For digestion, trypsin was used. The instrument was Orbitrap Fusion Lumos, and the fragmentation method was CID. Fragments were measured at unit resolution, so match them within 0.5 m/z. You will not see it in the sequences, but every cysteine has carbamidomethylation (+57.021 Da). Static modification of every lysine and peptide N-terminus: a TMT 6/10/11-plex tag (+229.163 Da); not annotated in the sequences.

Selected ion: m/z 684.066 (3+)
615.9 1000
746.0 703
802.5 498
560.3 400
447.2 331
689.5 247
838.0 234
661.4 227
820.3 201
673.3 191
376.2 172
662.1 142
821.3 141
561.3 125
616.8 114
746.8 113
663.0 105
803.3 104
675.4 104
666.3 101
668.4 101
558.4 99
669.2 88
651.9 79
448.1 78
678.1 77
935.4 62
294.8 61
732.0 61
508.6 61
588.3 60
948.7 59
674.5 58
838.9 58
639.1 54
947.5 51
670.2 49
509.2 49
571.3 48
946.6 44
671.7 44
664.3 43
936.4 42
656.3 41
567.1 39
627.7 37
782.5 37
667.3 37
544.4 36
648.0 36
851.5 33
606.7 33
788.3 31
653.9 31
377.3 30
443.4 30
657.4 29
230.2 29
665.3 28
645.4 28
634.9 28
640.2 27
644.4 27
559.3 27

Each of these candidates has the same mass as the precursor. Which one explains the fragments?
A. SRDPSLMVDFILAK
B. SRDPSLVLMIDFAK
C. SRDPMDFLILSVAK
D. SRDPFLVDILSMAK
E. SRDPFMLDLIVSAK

A, namely SRDPSLMVDFILAK. The b and y ions that match come to 18 for A, 10 for B, 9 for C, 8 for D and 9 for E.

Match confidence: firm, 99%
Fragment assignments:
376.2 → y1
447.2 → y2
560.3 → y3
673.3 → y4
820.3 → y5
935.4 → y6
732.0 → y11 2+
588.3 → b3
558.4 → b8 2+
615.9 → b9 2+
689.5 → b10 2+
746.0 → b11 2+
802.5 → b12 2+
838.0 → b13 2+
656.3 → y4-NH3
377.3 → y1 13C
448.1 → y2 13C
561.3 → y3 13C
936.4 → y6 13C